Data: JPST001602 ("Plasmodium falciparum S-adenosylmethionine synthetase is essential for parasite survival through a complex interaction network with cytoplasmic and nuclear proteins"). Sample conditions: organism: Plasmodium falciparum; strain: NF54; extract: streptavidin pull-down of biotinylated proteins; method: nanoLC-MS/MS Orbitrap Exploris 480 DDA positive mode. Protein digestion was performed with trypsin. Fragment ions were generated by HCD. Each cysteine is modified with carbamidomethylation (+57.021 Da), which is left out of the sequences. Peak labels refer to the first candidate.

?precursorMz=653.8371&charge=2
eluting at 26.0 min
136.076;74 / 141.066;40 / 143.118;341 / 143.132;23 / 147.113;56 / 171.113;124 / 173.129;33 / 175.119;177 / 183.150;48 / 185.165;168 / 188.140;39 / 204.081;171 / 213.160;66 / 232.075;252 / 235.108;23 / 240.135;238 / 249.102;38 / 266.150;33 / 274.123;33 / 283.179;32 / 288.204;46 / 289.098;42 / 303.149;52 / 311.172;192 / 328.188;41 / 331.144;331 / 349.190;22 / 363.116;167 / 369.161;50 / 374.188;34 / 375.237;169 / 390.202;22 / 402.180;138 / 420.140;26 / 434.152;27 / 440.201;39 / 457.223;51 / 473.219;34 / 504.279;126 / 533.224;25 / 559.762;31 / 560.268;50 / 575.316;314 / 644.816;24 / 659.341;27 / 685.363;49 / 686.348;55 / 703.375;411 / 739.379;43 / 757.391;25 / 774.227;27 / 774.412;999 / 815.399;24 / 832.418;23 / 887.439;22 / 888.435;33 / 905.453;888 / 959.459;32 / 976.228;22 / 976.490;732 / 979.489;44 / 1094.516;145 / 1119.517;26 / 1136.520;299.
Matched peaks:
ion	m/z
y(1)	147.113
y(3)	390.202
y(7)	832.418
y(8)	979.489
y(9)	1094.516
b(2)	213.160
b(3)	328.188
y(6)-18	686.348
y(7)-17	815.399
a(2)	185.165
ID: LVDFQNSLNEK
Confidence in the match: probable, 90%
Alternatives: none
Modifications: none
Chemical formula: C57H91N15O20
Precursor mass error: +2.4 ppm
Intensity explained: 8%
Measured neutral mass: 1305.660 Da
Another precursor seems to contribute: GLCAMAQAESLR [z=2] - b(2) 171.113, y(1) 175.119, y(2) 288.204, b(3) 331.144, y(3) 375.237, b(4) 402.180, y(4) 504.279, b(5) 533.224, y(5) 575.316, y(6) 703.375, y(7) 774.412, y(8) 905.453, y(9) 976.490, y(10) 1136.520